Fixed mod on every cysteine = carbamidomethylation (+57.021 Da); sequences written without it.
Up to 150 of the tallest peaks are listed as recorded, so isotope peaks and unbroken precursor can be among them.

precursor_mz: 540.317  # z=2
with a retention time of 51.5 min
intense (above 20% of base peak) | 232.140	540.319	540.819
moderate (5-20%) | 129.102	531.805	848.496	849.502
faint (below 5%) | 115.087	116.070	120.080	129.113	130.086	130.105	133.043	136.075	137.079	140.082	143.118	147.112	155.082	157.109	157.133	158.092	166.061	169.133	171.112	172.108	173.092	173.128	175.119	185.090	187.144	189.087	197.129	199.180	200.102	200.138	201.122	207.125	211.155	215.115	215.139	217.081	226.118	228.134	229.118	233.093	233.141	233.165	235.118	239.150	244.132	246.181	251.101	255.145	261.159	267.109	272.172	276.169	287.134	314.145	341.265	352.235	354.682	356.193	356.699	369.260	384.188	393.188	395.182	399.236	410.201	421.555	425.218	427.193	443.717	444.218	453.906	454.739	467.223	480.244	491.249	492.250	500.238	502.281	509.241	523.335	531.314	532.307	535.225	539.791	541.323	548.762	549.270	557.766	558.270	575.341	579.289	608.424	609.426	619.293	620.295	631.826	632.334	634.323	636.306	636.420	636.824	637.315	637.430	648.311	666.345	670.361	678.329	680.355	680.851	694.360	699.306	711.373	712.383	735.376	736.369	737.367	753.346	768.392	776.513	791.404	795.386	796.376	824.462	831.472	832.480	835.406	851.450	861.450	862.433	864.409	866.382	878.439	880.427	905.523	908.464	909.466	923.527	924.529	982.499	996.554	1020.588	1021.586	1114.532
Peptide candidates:
1. RVIPGLPDGR: very high
Mods: none
Theoretical neutral mass: 1078.6247 Da
Share of listed intensity explained: 72%
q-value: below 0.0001
Measured neutral mass: 1078.619 Da
Residues whose order the peaks leave open: P4-G5, P7-D8
Labelled peaks: 129.113 a1, 143.118 internal GL-CO, 155.082 internal PG, 157.109 y1-H2O, 158.092 y1-NH3, 171.112 internal GL, 175.119 y1, 215.115 y2-NH3, 232.140 y2, 233.141 y2 M+1, 239.150 b2-NH3, 341.265 a3, 352.235 b3-NH3, 356.193 y7²⁺, 369.260 b3, 427.193 y4-NH3, 444.218 y4, 480.244 internal PGLPD, 523.335 b5, 531.314 parent-H2O²⁺, 531.805 parent-NH3²⁺, 532.307 parent-NH3²⁺ M+1, 540.319 parent²⁺, 540.819 parent²⁺ M+1, 541.323 parent²⁺ M+2, 608.424 a6, 609.426 a6 M+1, 636.420 b6, 694.360 y7-NH3, 711.373 y7, 824.462 y8, 831.472 b8-NH3, 832.480 b8-NH3 M+1, 848.496 b8, 849.502 b8 M+1, 905.523 b9, 923.527 y9, 924.529 y9 M+1

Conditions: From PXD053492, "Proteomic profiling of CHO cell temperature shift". Biological source: Cricetulus griseus. Experimental condition: strain: CHO-K1 (monoclonal antibody producing); material: cells; medium: SFM-II; treatment: temperature shift to 31 °C. The digesting enzyme was trypsin. Note that the data were acquired on Orbitrap Eclipse with HCD fragmentation.